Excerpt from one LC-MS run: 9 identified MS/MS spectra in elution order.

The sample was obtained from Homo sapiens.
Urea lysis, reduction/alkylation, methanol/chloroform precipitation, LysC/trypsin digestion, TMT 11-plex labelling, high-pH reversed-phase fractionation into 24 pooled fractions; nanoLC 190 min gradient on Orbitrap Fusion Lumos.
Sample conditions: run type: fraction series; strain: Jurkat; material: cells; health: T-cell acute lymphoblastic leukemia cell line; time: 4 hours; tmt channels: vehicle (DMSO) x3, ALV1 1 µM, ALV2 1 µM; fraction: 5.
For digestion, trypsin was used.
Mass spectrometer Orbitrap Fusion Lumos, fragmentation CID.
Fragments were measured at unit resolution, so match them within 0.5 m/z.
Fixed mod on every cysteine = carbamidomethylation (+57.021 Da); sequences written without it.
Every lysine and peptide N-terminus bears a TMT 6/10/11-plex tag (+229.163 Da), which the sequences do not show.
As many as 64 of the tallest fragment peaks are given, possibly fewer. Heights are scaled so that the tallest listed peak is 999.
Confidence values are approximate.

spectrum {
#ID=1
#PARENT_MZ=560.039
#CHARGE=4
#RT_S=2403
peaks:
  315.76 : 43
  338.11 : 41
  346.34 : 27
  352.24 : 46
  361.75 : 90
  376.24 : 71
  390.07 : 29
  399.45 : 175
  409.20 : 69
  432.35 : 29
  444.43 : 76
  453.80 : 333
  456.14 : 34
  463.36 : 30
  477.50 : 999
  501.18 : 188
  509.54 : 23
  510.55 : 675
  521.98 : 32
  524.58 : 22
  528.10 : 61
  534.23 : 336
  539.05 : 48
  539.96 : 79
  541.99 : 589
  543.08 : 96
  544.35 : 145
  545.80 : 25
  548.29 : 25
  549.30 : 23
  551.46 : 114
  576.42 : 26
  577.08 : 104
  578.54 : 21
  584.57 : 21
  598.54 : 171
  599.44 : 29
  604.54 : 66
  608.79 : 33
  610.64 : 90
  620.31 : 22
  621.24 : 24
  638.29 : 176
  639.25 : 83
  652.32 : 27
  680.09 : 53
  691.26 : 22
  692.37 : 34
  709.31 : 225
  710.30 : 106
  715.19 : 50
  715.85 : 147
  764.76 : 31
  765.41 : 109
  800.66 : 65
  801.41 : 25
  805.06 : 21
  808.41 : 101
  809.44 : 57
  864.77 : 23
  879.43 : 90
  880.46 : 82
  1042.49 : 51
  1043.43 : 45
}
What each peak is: 338.11 = y2, 409.20 = y3, 638.29 = y5, 709.31 = y6, 808.41 = y7, 879.43 = y8, 1042.49 = y9, 541.99 = b7 2+, 598.54 = b8 2+, 399.45 = b8 3+, 453.80 = b9 3+, 715.85 = b10 2+, 477.50 = b10 3+, 510.55 = b11 3+, 534.23 = b12 3+, 610.64 = b14 3+, 620.31 = y5-H2O, 621.24 = y5-NH3, 639.25 = y5 isotope, 710.30 = y6 isotope, 809.44 = y7 isotope
What it could be:
1. REDM(ox)APHIYAVAQTAYR (0.99)
Modified residues: oxidation on M4
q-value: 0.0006
Order taken from the database: R1-H7, Q13-T14, Y16-R17

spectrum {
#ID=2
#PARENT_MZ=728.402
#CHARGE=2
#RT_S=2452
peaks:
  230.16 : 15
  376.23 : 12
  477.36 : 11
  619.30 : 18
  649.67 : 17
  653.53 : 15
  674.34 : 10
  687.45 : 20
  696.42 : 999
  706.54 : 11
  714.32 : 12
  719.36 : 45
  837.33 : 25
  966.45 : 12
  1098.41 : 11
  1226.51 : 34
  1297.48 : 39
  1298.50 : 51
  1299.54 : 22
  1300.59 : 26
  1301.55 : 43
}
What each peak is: 376.23 = y1, 477.36 = y2
What it could be:
1. TQMEM(ox)LTK (0.85)
Modified residues: oxidation on M5
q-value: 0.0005
Order taken from the database: T1-L6

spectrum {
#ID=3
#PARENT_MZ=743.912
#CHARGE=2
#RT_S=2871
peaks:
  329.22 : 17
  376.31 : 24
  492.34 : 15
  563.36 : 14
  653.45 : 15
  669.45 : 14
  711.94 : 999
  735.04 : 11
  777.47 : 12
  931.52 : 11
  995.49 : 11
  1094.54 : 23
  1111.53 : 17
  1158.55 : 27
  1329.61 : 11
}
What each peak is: 376.31 = y1, 1158.55 = y7, 329.22 = b1, 492.34 = b2, 563.36 = b3, 1111.53 = b7, 1094.54 = b7-NH3
What it could be:
1. VYAM(ox)CQIK (0.90)
Modified residues: oxidation on M4
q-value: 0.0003
Order taken from the database: M4-I7

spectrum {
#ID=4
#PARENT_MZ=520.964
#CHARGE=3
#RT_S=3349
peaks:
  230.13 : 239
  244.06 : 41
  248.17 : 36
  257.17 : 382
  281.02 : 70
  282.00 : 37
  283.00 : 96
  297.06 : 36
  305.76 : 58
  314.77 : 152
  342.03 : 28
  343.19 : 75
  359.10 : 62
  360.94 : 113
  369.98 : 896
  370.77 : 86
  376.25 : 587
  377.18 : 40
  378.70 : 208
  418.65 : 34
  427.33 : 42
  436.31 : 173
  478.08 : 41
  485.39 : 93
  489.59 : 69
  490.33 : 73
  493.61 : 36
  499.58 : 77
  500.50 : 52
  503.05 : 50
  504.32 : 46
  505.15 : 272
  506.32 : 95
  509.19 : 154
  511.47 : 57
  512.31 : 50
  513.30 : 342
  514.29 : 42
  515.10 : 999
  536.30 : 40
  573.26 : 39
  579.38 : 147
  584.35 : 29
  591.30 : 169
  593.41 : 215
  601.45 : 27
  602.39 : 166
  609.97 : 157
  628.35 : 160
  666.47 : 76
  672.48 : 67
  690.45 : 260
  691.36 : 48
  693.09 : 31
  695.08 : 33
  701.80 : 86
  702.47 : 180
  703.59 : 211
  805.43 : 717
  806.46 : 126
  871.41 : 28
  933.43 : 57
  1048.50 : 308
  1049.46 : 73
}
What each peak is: 376.25 = y1, 513.30 = y2, 257.17 = y2 2+, 628.35 = y3, 314.77 = y3 2+, 378.70 = y4 2+, 871.41 = y5, 436.31 = y5 2+, 536.30 = y7 2+, 609.97 = y8 2+, 343.19 = b1, 490.33 = b2, 591.30 = b3, 690.45 = b4, 805.43 = b5, 933.43 = b6, 1048.50 = b7, 593.41 = b8 2+, 573.26 = b3-H2O, 515.10 = prec-H2O 3+, 377.18 = y1 isotope, 514.29 = y2 isotope, 691.36 = b4 isotope, 806.46 = b5 isotope, 1049.46 = b7 isotope
What it could be:
1. IFTVDQDHK (0.99)
Modified residues: only the fixed ones
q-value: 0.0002
Order taken from the database: none

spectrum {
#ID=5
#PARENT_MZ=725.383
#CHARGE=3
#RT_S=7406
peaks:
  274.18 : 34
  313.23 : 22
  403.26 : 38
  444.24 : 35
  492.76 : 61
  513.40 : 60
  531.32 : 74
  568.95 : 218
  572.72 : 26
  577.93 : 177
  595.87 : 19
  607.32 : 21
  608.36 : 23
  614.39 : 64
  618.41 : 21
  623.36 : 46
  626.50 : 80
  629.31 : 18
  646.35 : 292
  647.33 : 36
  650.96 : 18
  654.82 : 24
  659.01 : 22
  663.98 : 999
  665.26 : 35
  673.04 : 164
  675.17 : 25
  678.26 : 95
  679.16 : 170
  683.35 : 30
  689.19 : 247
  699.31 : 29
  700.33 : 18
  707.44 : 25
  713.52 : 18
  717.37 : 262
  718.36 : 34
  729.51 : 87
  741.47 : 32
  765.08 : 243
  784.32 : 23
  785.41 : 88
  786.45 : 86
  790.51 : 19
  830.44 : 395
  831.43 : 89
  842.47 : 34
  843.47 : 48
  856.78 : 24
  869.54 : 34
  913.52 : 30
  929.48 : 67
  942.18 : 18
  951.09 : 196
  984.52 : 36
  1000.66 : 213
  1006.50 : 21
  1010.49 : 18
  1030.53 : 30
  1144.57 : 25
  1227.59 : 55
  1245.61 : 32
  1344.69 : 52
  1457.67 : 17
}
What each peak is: 274.18 = y2, 403.26 = y3, 531.32 = y4, 646.35 = y5, 717.37 = y6, 830.44 = y7, 929.48 = y8, 1030.53 = y9, 513.40 = b3, 626.50 = b4, 741.47 = b5, 869.54 = b6, 984.52 = b7, 1144.57 = b8, 572.72 = b8 2+, 1245.61 = b9, 623.36 = b9 2+, 1344.69 = b10, 673.04 = b10 2+, 729.51 = b11 2+, 765.08 = b12 2+, 951.09 = b15 2+, 1000.66 = b16 2+, 699.31 = y6-H2O, 608.36 = b4-H2O, 614.39 = b9-H2O 2+, 663.98 = b10-H2O 2+, 647.33 = y5 isotope, 718.36 = y6 isotope
What it could be:
1. ALVLDQDCTVLADQEVR (0.99)
Modified residues: only the fixed ones
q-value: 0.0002
Order taken from the database: A1-V3

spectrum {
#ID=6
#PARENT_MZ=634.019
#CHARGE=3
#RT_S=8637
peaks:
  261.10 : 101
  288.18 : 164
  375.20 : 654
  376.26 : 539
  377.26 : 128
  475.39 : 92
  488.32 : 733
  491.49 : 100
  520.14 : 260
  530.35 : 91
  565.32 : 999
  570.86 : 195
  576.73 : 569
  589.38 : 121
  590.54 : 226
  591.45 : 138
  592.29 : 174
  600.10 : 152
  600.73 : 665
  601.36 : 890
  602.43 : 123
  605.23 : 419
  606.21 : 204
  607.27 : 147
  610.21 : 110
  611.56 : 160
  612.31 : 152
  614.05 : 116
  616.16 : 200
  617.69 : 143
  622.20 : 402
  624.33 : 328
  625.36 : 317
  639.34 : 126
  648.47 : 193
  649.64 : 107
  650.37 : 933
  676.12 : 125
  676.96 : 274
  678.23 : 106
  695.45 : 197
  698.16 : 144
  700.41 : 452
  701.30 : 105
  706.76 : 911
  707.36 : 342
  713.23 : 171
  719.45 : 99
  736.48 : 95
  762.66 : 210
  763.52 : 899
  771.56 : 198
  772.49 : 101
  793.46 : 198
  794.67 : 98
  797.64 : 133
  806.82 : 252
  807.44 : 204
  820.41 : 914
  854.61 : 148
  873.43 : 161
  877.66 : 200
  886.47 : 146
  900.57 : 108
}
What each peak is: 288.18 = y2, 375.20 = y3, 488.32 = y4, 601.36 = y5, 700.41 = y6, 771.56 = y7, 900.57 = y8, 600.10 = y11 2+, 648.47 = y12 2+, 605.23 = b3, 886.47 = b6, 565.32 = b8 2+, 600.73 = b9 2+, 650.37 = b10 2+, 706.76 = b11 2+, 763.52 = b12 2+, 806.82 = b13 2+, 854.61 = b14-H2O 2+, 602.43 = y5 isotope, 606.21 = b3 isotope, 701.30 = y6 isotope, 772.49 = y7 isotope
What it could be:
1. LM(ox)DPPSNEAVLLSIR (0.99)
Modified residues: oxidation on M2
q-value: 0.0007
Order taken from the database: L1-D3, P5-S6, I14-R15

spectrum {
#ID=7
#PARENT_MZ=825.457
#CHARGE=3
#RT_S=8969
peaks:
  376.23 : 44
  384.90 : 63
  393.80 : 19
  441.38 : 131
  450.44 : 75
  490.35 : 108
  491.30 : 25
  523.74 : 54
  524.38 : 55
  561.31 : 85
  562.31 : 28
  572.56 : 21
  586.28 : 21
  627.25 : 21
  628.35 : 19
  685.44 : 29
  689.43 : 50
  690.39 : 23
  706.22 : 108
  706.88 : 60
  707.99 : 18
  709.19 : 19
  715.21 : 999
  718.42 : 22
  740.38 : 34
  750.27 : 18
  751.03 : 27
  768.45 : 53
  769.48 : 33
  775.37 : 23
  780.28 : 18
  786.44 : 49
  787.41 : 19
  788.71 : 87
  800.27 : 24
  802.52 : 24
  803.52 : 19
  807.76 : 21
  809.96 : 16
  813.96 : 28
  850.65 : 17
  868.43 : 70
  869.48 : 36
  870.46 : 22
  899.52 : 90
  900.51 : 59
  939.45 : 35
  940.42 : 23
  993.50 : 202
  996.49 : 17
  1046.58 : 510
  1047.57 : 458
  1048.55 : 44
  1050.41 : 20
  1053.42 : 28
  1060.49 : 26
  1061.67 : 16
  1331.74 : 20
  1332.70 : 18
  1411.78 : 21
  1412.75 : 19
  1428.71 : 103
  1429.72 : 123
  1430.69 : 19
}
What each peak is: 376.23 = y1, 490.35 = y2, 561.31 = y3, 689.43 = y4, 802.52 = y5, 1060.49 = y7, 1331.74 = y10, 1428.71 = y11, 715.21 = y11 2+, 788.71 = y12 2+, 586.28 = b4, 685.44 = b5, 786.44 = b6, 899.52 = b7, 1046.58 = b8, 572.56 = b9 2+, 993.50 = b17 2+, 768.45 = b6-H2O, 441.38 = b7-H2O 2+, 706.22 = y11-H2O 2+ or y11-NH3 2+, 491.30 = y2 isotope, 562.31 = y3 isotope, 690.39 = y4 isotope, 769.48 = b6-H2O isotope, 787.41 = b6 isotope, 900.51 = b7 isotope, 1061.67 = y7 isotope, 1332.70 = y10 isotope
What it could be:
1. ATPSVTLFPPSSEELQANK (0.99)
Modified residues: only the fixed ones
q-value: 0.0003
Order taken from the database: A1-S4, P10-S12

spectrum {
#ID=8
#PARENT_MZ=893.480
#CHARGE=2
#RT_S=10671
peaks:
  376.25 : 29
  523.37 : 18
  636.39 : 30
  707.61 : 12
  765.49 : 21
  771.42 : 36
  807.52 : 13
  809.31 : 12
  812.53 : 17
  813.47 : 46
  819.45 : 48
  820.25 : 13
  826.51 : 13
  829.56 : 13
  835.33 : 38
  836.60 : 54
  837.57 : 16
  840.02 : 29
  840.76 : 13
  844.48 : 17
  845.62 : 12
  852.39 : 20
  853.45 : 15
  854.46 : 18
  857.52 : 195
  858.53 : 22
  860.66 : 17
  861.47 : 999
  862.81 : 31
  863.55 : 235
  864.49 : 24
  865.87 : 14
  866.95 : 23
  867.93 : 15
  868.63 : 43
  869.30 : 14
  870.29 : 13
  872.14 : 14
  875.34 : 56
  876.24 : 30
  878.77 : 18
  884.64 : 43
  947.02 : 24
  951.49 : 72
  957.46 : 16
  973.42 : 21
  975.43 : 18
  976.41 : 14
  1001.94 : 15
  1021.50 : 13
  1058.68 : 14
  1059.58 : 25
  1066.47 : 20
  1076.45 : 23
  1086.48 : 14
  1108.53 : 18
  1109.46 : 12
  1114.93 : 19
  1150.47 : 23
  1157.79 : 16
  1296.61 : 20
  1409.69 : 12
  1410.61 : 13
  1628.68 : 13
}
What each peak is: 376.25 = y1, 636.39 = y3, 765.49 = y4, 951.49 = y5, 1066.47 = y6, 835.33 = b5, 1150.47 = b7, 1410.61 = b9, 884.64 = prec-H2O 2+
What it could be:
1. M(ox)LTEDWELFK (0.90)
Modified residues: oxidation on M1
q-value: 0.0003
Order taken from the database: M1-E4, L8-F9

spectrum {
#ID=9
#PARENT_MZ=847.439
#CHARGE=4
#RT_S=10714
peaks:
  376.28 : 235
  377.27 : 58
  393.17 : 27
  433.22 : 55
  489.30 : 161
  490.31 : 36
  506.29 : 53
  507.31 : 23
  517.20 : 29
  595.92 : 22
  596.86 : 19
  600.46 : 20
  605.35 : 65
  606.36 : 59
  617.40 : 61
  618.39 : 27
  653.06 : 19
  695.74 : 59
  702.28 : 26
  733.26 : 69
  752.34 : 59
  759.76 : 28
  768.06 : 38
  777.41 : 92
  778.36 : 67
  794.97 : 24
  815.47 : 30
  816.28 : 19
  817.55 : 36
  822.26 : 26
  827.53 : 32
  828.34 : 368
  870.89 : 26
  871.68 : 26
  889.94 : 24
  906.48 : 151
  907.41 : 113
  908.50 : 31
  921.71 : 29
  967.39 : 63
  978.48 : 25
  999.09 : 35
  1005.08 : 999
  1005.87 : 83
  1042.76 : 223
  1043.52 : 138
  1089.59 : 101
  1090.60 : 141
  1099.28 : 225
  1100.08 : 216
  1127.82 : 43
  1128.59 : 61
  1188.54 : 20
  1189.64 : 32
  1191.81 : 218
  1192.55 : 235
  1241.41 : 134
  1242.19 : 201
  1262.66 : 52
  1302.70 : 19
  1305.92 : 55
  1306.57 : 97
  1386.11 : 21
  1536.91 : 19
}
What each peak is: 376.28 = y1, 489.30 = y2, 617.40 = y3, 777.41 = y4, 906.48 = y5, 595.92 = y8 2+, 702.28 = b4, 1042.76 = b16 2+, 1099.28 = b17 2+, 1191.81 = b19 2+, 1241.41 = b20 2+, 600.46 = y3-NH3, 377.27 = y1 isotope, 490.31 = y2 isotope, 618.39 = y3 isotope, 907.41 = y5 isotope
What it could be:
1. ETLEFADQENQVAHLELGQVECQLK (0.99)
Modified residues: only the fixed ones
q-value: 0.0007
Order taken from the database: E1-E4, F5-E16, G18-Q19